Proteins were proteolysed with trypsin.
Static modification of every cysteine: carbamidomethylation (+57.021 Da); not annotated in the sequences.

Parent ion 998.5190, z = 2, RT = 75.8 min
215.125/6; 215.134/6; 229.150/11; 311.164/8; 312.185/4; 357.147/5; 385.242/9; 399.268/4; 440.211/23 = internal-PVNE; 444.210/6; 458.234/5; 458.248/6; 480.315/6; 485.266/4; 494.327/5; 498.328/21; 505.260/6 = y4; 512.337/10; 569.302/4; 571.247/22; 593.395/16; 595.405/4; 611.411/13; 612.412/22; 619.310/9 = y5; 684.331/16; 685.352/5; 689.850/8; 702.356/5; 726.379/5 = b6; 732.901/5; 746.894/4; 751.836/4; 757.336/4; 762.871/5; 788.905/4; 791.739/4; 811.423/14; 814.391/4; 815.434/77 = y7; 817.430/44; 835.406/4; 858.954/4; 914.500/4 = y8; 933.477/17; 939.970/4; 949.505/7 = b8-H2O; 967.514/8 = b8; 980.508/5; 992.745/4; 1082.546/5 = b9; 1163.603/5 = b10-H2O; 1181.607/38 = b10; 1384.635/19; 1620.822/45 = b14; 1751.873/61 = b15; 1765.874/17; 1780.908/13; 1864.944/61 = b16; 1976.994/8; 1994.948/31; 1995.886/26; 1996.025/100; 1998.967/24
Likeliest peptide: ELPTREQIDVPVNEMLI
Assignment confidence: near certain, 99%
Backbone bonds with an ion: 9 of 16
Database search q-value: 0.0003
Observed mass: 1995.023 Da